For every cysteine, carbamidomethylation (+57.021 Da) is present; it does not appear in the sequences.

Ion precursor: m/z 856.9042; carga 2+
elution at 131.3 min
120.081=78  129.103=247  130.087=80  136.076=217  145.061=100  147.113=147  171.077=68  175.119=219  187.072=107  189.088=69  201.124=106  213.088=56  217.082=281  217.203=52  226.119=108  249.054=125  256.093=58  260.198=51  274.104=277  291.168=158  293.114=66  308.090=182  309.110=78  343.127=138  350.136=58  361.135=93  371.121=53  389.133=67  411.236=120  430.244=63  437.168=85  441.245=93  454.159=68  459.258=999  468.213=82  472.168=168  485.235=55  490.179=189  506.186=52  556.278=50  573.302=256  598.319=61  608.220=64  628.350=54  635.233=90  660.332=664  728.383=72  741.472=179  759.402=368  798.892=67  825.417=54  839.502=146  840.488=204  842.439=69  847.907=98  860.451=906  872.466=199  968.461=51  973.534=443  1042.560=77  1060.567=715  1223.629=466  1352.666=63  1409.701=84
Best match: TDSGEYSLTVSNPAGSK (99%)
Elemental formula: C71H113N19O30 | Calculated monoisotopic mass: 1711.7901 Da | Error: +2.2 ppm | Bond coverage: 13 of 16 | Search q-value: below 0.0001 | Taxon: Danio rerio | Order not fixed by the main ion series: T1-D2, P13-A14, G15-S16
Ions assigned:
m/z 129.103: y1-H2O
m/z 130.087: y1-NH3
m/z 136.076: immonium Y
m/z 145.061: internal SG
m/z 147.113: y1
m/z 187.072: internal GE
m/z 189.088: a2
m/z 201.124: internal SL
m/z 217.082: b2
m/z 226.119: internal PAG
m/z 256.093: internal SGE-H2O
m/z 274.104: internal SGE
m/z 291.168: y3
m/z 293.114: internal EY
m/z 343.127: b4-H2O
m/z 350.136: internal GEY
m/z 361.135: b4
m/z 389.133: internal DSGE
m/z 437.168: internal SGEY
m/z 441.245: y5-H2O
m/z 459.258: y5
m/z 472.168: b5-H2O
m/z 490.179: b5
m/z 556.278: y6-NH3
m/z 573.302: y6
m/z 635.233: b6-H2O
m/z 660.332: y7
m/z 759.402: y8
m/z 842.439: y9-H2O
m/z 847.907: parent-H2O²⁺
m/z 860.451: y9
m/z 973.534: y10
m/z 1042.560: y11-H2O
m/z 1060.567: y11
m/z 1223.629: y12
m/z 1352.666: y13
m/z 1409.701: y14

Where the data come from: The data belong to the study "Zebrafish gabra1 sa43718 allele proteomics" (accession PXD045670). Biological source: Danio rerio. Peptides were generated by digestion with trypsin. Acquired on Q Exactive.